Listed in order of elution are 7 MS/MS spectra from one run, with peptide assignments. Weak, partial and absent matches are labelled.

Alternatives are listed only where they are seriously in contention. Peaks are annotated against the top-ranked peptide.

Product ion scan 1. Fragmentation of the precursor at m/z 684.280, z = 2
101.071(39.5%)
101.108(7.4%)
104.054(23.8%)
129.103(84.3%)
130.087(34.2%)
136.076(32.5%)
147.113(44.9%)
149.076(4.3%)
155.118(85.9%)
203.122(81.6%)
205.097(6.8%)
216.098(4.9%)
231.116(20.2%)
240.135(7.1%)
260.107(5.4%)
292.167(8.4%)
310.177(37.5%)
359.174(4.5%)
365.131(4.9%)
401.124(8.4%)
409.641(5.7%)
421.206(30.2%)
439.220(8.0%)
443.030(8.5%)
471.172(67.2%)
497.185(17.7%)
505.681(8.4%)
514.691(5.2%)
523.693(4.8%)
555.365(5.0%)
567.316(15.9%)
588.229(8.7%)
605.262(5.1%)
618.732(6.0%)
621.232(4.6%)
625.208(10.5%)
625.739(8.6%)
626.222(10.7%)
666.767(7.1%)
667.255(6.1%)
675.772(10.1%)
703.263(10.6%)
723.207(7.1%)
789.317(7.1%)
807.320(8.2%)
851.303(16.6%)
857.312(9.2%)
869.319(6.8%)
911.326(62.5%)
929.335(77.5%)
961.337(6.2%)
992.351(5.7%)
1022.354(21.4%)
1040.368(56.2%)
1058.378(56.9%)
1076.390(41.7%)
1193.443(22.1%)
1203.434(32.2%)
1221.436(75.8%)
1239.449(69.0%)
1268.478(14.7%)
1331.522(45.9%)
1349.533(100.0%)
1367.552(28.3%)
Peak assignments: 147.113: y1 +K, 310.177: y2 +Y, 439.220: y3 +E, 567.316: y4 +K, 807.320: y6 +SD[Cation:Ca], 1268.478: y10, 231.116: b2 +VM, 359.174: b3 +Q, 929.335: b8, 1058.378: b9 +E, 1221.436: b10 +Y, 129.103: y1-H2O, 130.087: y1-NH3, 292.167: y2-H2O, 421.206: y3-H2O, 703.263: y5-NH3, 789.317: y6-H2O, 992.351: y8-NH3, 625.739: y10-H2O^2, 911.326: b8-H2O, 1040.368: b9-H2O, 1203.434: b10-H2O, 203.122: a2, 1193.443: a10, 1367.552: prec, 216.098: int(QS), 260.107: int(MQ), 101.071: imm Q, 101.108: imm K, 104.054: imm M, 136.076: imm Y
Candidates, best first: {"VMQSDSDKEYK with a calcium ion in place of two protons (+37.947 Da) (unlocalised)": "90%"}

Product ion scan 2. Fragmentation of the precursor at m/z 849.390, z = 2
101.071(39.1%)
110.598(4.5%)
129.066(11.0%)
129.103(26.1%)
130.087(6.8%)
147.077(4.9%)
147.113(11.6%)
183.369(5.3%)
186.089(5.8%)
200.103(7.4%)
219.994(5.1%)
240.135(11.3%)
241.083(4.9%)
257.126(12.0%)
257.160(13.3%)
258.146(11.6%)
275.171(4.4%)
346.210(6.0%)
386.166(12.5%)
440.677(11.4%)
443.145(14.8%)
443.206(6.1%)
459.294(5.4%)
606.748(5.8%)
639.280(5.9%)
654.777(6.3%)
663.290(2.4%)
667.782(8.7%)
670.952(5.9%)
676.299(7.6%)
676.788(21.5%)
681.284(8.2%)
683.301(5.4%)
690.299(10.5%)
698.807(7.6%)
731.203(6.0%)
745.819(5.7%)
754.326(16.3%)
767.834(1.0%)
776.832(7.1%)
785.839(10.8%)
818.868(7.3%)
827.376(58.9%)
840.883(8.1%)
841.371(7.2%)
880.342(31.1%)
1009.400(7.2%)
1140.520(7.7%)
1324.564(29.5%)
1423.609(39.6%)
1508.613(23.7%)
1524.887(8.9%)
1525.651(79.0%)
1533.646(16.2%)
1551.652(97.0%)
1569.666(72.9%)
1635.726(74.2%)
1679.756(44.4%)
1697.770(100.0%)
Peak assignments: 147.113: y1 +K, 275.171: y2 +Q, 346.210: y3 +A, 459.294: y4 +L, 129.066: b2 +AG, 257.126: b3 +Q, 386.166: b4 +E, 880.342: b8, 440.677: b8^2, 1009.400: b9 +E, 676.788: b12^2 +ETL, 1423.609: b13 +A, 1551.652: b14 +Q, 129.103: y1-H2O, 130.087: y1-NH3, 257.160: y2-H2O, 258.146: y2-NH3, 776.832: y13-NH3^2, 667.782: b12-H2O^2, 1533.646: b14-H2O, 767.834: b14-NH3^2, 101.071: a2, 840.883: prec-NH3^2, 1697.770: prec
Candidates, best first: {"AGQEQAEKEETLAQK plus a calcium ion in place of two protons (+37.947 Da), site not determined": "90%"}

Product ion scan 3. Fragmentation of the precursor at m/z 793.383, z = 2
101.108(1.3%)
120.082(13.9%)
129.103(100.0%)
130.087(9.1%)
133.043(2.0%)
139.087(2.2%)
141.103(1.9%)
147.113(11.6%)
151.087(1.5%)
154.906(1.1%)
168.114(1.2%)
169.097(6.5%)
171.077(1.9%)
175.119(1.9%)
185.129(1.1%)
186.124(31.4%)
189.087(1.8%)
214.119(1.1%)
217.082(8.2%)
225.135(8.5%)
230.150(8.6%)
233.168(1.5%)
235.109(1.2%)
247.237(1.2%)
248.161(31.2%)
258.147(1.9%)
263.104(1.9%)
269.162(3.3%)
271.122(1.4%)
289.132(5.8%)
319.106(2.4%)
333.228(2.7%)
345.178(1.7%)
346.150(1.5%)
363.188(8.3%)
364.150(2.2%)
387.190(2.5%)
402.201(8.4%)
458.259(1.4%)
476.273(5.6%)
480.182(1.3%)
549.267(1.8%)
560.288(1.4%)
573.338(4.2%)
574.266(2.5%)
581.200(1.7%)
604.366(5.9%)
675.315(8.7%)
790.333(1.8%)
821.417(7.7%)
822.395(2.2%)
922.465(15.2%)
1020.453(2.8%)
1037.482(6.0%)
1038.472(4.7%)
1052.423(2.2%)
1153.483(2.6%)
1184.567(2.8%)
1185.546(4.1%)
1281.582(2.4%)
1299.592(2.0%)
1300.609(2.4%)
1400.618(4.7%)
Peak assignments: 147.113: y1 +K, 248.161: y2 +T, 363.188: y3 +D, 476.273: y4 +L, 604.366: y5 +K, 821.417: y7 +GC[Carbamidomethyl], 922.465: y8 +T, 1037.482: y9 +D, 1184.567: y10 +F, 1299.592: y11 +D, 186.124: b2 +GK, 402.201: b4 +TD, 549.267: b5 +F, 129.103: y1-H2O, 130.087: y1-NH3, 230.150: y2-H2O, 345.178: y3-H2O, 458.259: y4-H2O, 1281.582: y11-H2O, 168.114: b2-H2O, 169.097: b2-NH3, 269.162: b3-H2O, 189.087: int(TD-CO), 217.082: int(TD), 235.109: int(DF-CO), 263.104: int(DF), 289.132: int(C[Carbamidomethyl]K), 319.106: int(TGC[Carbamidomethyl]), 364.150: int(TDF), 101.108: imm K, 120.082: imm F, 133.043: imm C(cam)
Candidates, best first: {"GKTDFDTGC[Carbamidomethyl]KLDTK": "75%", "something else": "25%"}

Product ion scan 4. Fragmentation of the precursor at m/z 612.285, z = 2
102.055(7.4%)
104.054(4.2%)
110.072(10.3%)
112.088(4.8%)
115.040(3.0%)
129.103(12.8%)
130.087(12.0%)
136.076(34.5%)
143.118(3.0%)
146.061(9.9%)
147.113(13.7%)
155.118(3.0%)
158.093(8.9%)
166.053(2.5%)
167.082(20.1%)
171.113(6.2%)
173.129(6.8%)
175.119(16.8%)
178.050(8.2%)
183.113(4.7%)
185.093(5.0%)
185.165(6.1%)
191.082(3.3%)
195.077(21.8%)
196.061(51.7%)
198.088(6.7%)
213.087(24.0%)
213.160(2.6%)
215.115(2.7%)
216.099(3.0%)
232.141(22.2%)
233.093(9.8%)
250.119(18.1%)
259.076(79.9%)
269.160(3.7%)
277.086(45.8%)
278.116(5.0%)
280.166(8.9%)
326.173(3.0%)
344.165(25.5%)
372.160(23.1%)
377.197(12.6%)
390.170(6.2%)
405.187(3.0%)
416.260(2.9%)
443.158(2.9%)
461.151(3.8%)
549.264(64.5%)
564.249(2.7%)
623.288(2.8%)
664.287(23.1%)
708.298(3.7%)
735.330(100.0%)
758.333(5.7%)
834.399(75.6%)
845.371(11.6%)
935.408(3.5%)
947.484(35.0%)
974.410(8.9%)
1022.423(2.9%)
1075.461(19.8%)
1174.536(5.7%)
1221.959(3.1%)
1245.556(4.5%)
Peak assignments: no assignments
Candidates, best first: no confident match

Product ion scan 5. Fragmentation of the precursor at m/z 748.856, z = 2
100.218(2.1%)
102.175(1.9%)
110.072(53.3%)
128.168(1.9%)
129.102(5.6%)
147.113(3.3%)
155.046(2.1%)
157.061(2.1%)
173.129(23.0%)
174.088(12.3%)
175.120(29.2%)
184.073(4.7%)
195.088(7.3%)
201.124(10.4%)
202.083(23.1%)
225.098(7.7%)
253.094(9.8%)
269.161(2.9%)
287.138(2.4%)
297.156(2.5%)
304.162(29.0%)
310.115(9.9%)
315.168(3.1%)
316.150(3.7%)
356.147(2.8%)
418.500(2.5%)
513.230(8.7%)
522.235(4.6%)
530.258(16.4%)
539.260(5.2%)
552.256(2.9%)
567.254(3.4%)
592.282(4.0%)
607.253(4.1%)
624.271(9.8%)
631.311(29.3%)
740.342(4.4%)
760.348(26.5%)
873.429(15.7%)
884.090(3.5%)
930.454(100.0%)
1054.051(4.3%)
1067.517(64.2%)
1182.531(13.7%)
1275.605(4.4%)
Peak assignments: 175.120: y1 +R, 304.162: y2 +E, 530.258: y4 +PE, 760.348: y6 +E[Methyl]S, 873.429: y7 +I, 930.454: y8 +G, 1067.517: y9 +H, 1182.531: y10 +D, 202.083: b2 +NS, 315.168: b3 +I, 567.254: b5 +DH, 624.271: b6 +G, 287.138: y2-NH3, 513.230: y4-NH3, 184.073: b2-H2O, 297.156: b3-H2O, 607.253: b6-NH3, 174.088: a2, 539.260: a5, 740.342: prec-NH3^2, 173.129: int(SI-CO), 195.088: int(HG), 201.124: int(SI), 225.098: int(DH-CO), 253.094: int(DH), 310.115: int(DHG), 316.150: int(SID), 356.147: int(PEE), 110.072: imm H
Candidates, best first: {"NSIDHGIE[Methyl]SPEER": "40%", "NSIDHGIESPE[Methyl]ER": "10%", "something else": "50%"}
These differ only in where the modification sits.

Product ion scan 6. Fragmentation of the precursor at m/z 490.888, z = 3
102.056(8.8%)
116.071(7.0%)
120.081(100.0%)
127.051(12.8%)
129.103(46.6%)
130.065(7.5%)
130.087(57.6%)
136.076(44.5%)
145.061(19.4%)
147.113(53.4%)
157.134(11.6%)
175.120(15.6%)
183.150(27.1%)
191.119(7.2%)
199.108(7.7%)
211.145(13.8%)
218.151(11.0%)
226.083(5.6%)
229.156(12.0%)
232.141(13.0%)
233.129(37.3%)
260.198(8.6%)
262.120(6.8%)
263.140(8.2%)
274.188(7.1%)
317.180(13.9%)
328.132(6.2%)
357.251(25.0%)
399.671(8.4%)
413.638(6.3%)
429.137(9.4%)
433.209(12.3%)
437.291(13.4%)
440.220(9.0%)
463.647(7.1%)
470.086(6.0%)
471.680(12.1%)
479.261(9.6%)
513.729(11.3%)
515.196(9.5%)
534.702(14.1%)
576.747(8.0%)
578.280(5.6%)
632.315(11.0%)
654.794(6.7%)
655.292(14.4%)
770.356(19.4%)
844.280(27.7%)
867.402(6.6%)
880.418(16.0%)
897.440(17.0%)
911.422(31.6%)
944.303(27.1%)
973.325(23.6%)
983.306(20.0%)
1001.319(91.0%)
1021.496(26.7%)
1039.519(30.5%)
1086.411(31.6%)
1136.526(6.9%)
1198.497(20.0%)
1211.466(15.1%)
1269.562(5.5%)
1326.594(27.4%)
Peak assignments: 147.113: y1 +K, 260.198: y2 +L, 357.251: y3 +P, 1269.562: y11, 1326.594: y12 +G, 145.061: b2 +GS, 470.086: b5 +GD[Cation:Ca]D, 1001.319: b10, 1211.466: b12 +IP, 129.103: y1-H2O, 130.087: y1-NH3, 654.794: y12-H2O^2, 655.292: y12-NH3^2, 127.051: b2-H2O, 983.306: b10-H2O, 973.325: a10, 102.056: imm E, 136.076: imm Y
Candidates, best first: {"GSGDDAAPYEIPLK and a calcium ion in place of two protons (+37.947 Da), position not fixed by the fragments": "90%"}

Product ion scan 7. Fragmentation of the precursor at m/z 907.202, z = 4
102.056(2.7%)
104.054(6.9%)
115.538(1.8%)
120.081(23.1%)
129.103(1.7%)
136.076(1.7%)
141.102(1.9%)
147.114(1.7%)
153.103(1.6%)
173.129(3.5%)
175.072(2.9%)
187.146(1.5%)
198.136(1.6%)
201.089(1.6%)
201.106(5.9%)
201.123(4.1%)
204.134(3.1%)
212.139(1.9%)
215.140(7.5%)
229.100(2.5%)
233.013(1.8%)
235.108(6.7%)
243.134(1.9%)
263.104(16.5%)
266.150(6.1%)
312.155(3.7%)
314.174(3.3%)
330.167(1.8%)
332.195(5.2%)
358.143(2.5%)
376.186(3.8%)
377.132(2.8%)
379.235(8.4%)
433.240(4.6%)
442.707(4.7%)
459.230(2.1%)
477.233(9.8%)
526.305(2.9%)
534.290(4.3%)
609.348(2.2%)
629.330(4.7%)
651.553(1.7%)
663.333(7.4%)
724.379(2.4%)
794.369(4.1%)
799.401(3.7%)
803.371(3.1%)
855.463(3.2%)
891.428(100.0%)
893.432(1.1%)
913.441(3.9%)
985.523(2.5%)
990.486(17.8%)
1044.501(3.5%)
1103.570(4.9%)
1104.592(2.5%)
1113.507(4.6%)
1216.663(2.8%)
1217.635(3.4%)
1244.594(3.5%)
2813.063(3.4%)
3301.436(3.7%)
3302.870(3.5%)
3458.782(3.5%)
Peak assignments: 147.114: y1 +K, 204.134: y2 +G, 332.195: y3 +Q, 433.240: y4 +T, 534.290: y5 +T, 663.333: y6 +E, 794.369: y7 +M, 891.428: y8 +P, 990.486: y9 +V, 1216.663: y11 +LI, 263.104: b2 +FD, 376.186: b3 +L, 477.233: b4 +T, 855.463: b8, 1103.570: b10 +FT, 129.103: y1-H2O, 459.230: b4-H2O, 724.379: b7-H2O, 235.108: a2, 173.129: int(SI-CO), 175.072: int(SS), 187.146: int(LT-CO), 201.089: int(EA), 201.106: int(PM-CO), 201.123: int(SI), 215.140: int(LT), 229.100: int(PM), 243.134: int(IE), 266.150: int(PPA), 312.155: int(DLT-H2O), 314.174: int(IEA), 330.167: int(DLT), 358.143: int(PME), 377.132: int(SSSD), 379.235: int(PPAL), 526.305: int(PPALF), 102.056: imm E, 104.054: imm M, 120.081: imm F
Candidates, best first: {"FDLTPPALFTGDNMSISSSDIEALIVPMETTQGK": "40%", "something else": "60%"}

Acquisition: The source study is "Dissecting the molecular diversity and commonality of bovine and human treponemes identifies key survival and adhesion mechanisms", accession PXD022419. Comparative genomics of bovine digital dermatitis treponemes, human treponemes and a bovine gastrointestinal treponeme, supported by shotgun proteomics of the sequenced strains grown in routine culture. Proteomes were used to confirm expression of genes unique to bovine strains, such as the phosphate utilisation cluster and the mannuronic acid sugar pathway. The sample: organism: Treponema sp. T19; material: cell pellet. The protein sample was treated with trypsin for digestion. Acquisition instrument: Q Exactive.